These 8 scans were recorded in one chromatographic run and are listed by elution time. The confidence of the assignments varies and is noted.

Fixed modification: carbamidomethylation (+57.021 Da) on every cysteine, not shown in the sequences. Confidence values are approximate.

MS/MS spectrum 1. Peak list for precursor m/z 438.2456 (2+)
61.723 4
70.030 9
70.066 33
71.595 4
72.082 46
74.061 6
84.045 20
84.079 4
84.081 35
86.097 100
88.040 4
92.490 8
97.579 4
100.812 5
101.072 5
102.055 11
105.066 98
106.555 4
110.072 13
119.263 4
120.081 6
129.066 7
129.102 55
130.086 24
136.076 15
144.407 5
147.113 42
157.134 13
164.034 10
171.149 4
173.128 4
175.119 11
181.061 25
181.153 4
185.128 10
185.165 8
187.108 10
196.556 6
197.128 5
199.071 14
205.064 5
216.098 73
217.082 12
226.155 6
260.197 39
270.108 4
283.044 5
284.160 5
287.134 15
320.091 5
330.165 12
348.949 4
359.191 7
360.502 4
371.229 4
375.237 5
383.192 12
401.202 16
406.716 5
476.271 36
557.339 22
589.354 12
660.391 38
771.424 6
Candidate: SQAISELK (0.99)
Annotation: immonium E-18 (84.045) | immonium K-17 (84.081) | immonium L/I (86.097) | immonium Q (101.072) | immonium E (102.055) | y1-18 (129.102) | y1-17 (130.086) | y1 (147.113) | internal AI-28 (157.134) | internal AI (185.128) | b2-17 (199.071) | b2 (216.098) | internal SE (217.082) | y2 (260.197) | b3-17 (270.108) | b3 (287.134) | internal ISE (330.165) | y3-18 (371.229) | b4-17 (383.192) | internal AISE (401.202) | y4 (476.271) | y5 (589.354) | y6 (660.391) | y7-17 (771.424)

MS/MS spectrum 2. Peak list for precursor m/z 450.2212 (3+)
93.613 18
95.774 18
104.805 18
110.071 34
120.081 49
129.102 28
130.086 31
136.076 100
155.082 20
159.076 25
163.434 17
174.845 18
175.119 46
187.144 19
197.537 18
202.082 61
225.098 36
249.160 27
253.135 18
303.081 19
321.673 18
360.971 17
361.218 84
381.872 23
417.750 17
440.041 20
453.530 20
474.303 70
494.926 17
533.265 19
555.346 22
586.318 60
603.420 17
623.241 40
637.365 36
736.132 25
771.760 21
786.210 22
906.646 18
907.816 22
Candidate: SHEGETAYISVR (0.90)
Annotation: immonium H (110.071) | immonium Y (136.076) | y1 (175.119) | b2 (225.098) | y3 (361.218) | y4 (474.303) | b6-18 (623.241) | y5 (637.365)

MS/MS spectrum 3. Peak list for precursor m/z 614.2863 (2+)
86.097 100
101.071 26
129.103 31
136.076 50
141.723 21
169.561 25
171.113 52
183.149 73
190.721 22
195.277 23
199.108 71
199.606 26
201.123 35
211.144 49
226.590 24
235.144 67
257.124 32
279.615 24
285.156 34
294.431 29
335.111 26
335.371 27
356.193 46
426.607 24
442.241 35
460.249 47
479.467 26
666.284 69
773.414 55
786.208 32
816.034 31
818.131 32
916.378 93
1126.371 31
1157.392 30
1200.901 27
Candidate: TPLSYTCETR (0.90)
Annotation: immonium L/I (86.097) | immonium Y (136.076) | a2 (171.113) | b2 (199.108) | y5 (666.284) | y7 (916.378)

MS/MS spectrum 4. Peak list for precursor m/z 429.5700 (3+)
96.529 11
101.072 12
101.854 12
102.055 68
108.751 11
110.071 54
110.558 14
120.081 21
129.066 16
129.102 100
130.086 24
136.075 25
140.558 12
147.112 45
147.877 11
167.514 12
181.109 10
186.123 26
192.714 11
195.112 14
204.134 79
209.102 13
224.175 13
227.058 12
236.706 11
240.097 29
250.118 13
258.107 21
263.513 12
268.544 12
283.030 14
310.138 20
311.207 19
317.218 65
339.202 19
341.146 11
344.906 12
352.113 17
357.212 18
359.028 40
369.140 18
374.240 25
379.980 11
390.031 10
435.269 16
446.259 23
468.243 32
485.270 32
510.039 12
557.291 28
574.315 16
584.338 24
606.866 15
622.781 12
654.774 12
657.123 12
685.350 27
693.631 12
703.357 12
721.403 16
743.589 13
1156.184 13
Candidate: KLDQVEQELGK (0.99)
Annotation: immonium Q (101.072) | immonium E (102.055) | y1-18 (129.102) | y1-17 (130.086) | y1 (147.112) | y2-18 (186.123) | y2 (204.134) | b2-18 (224.175) | y3 (317.218) | b3-18 (339.202) | b3 (357.212) | y4 (446.259) | b4-17 (468.243) | b4 (485.270) | y5-17 (557.291) | y5 (574.315) | b5 (584.338) | y6-18 (685.350) | y6 (703.357)

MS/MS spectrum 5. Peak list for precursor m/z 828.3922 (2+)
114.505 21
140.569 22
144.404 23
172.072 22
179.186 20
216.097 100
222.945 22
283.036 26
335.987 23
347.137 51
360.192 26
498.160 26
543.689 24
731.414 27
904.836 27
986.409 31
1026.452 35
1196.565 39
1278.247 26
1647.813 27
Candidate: TNMLAVDTMEQFQK (0.90)
Annotation: b2 (216.097) | b3 (347.137) | y8 (1026.452) | y10 (1196.565)

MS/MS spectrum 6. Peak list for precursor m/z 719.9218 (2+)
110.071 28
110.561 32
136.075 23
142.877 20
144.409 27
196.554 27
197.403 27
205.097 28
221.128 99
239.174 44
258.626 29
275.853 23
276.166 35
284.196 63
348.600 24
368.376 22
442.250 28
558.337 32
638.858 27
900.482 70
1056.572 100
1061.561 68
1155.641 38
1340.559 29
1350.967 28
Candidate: LGLVGVNLDLNGVR (0.90)
Annotation: b3 (284.196) | y5 (558.337) | y8 (900.482) | y10 (1056.572) | y11 (1155.641)

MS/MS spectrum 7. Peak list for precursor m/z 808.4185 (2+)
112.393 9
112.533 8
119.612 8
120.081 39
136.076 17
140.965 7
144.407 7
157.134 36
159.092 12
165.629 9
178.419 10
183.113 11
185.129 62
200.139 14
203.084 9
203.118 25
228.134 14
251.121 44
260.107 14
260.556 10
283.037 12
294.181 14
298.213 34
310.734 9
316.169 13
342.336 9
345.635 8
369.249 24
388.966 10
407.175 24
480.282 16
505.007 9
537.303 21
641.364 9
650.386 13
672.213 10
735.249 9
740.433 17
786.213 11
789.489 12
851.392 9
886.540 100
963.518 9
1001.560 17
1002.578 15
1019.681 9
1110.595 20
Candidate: FMQVFQNAINYLK (0.90)
Annotation: immonium F (120.081) | immonium Y (136.076) | a2 (251.121) | b3 (407.175) | y4 (537.303) | y5 (650.386) | y8 (963.518) | y9 (1110.595)
Probably co-isolated: AILAMLDPPVIYAVK (2+, m/z 807.47): b2 (185.129) | b3 (298.213) | b4 (369.249) | y4 (480.282) | y7 (789.489) | y8 (886.540) | y9 (1001.560)

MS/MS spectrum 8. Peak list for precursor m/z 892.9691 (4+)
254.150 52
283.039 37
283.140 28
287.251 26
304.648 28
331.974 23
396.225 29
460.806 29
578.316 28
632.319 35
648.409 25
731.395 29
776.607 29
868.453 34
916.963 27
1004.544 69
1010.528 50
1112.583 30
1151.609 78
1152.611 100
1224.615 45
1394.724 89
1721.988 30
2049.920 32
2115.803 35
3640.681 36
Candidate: KLDALTTGFGFPVGAATLADEVGIDVAAHVAEDLGK (0.60)
Annotation: internal PVG (254.150) | internal PVGAA (396.225) | y6 (632.319) | y7 (731.395) | y8 (868.453) | b10 (1004.544) | y10 (1010.528) | b11 (1151.609) | b11 isotope (1152.611) | y12 (1224.615) | y14 (1394.724)

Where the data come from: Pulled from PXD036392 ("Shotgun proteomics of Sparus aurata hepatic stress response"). This one is from Sparus aurata. Experimental condition: material: liver; trial: hypoxia; time: 48 h. Digestion protease: trypsin. MS/MS acquired on Q Exactive.